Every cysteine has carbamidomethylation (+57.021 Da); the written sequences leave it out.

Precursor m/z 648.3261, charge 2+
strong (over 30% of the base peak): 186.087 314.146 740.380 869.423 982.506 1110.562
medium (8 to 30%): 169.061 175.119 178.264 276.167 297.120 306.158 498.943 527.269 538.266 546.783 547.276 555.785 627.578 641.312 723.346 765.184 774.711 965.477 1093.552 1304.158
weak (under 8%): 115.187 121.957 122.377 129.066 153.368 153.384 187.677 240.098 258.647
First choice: GQQIEVNNHTR, probability 99%
PTMs: none
Formula: C52H86N20O19
Calculated mass: 1294.6378 Da
Precursor error: -0.1 ppm
Backbone bonds with an ion: 8 of 10
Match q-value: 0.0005
From protein: A kinase anchor protein 200, isoform D (Akap200, Q86BM5)
Precursor neutral mass: 1294.638 Da
Order not shown by the fragments: G1-Q2, N8-H9
Explained peaks: b2-NH3+ (169.061) | y1+ (175.119) | b2+ (186.087) | y2+ (276.167) | b3-NH3+ (297.120) | b3+ (314.146) | y4+ (527.269) | b5-H2O+ (538.266) | y9-H2O++ (546.783) | y9-NH3++ (547.276) | y9++ (555.785) | y5+ (641.312) | y6-NH3+ (723.346) | y6+ (740.380) | y7+ (869.423) | y8-NH3+ (965.477) | y8+ (982.506) | y9+ (1110.562)

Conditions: Derived from Drosophila melanogaster. Sample details: strain: S2 cell line; material: cells; extract: anti-HA immunoprecipitate, in-gel digest. For digestion, trypsin was used. The mass spectrometer used for acquisition was Orbitrap Fusion Lumos. These are deconvoluted peaks, so an ion of higher charge, the precursor included, can appear at its 1+ m/z.